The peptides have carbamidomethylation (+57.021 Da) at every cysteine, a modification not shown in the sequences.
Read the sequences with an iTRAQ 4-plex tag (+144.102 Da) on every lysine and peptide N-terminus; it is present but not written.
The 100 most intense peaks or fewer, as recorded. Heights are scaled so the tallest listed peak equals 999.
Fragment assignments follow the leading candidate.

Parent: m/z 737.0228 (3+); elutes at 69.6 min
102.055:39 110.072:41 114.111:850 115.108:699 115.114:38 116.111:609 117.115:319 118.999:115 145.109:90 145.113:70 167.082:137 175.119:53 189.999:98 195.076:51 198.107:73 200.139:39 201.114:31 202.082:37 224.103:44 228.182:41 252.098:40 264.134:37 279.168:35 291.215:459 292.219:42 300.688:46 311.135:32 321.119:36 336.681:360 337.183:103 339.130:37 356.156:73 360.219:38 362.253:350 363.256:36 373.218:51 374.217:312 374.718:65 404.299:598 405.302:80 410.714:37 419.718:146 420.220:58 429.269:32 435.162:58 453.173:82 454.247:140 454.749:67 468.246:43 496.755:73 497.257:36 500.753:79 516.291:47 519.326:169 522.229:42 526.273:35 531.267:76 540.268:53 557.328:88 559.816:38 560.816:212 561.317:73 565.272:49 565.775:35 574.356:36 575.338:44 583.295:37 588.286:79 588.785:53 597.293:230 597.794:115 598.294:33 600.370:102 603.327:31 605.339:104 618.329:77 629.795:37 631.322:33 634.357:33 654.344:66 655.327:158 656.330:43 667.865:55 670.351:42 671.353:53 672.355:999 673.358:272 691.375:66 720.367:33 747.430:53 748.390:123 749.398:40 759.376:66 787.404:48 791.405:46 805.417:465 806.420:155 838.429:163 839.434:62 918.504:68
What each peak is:
y1+	291.215
y2+	404.299
y3+	519.326
y4+	634.357
y5+	691.375
y6+	748.390
y7+	805.417
y8+	918.504
b2+	429.269
b3+	557.328
b3++	279.168
b4+	672.355
b4++	336.681
y7-H2O+	787.404
y14-H3PO4++	720.367
b4-H2O+	654.344
b4-NH3+	655.327
b6-H3PO4+	838.429
b6-H3PO4++	419.718
b7-H3PO4++	468.246
b8-H3PO4++	496.755
b9-H3PO4++	540.268
b10-H3PO4++	597.293
int(SN)	202.082
int(PGSN)	356.156
whole tag	145.109
reporter	114.111
reporter	115.108
reporter	115.114
reporter	116.111
reporter	117.115
y1+ 13C	292.219
b4++ 13C	337.183
y2+ 13C	405.302
b6-H3PO4++ 13C	420.220
b8-H3PO4++ 13C	497.257
b10-H3PO4++ 13C	597.794
b10-H3PO4++ 13C2	598.294
b4-NH3+ 13C	656.330
b4+ 13C	673.358
y6+ 13C	749.398
y7+ 13C	806.420
b6-H3PO4+ 13C	839.434
Matches:
* RQQDPS(ph)PGSNLGGGDDLK - 99%
Modified residues: phosphorylation on S6
Molecular formula: C82[13C]6H146N27[15N]2O35P
Calculated mass: 2208.0416 Da
Error: +2.3 ppm
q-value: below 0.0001
From protein: Core-binding factor subunit beta (Cbfb, Q08024)
Residues: 168-185
Order taken from the database: R1-Q2, P5-N10

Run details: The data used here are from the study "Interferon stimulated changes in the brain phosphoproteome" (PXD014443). The specimen is from Mus musculus. Sample details: material: primary astrocytes; extract: singly phosphorylated peptides; fraction: 2. The proteins underwent trypsin digestion. Acquisition instrument: Q Exactive.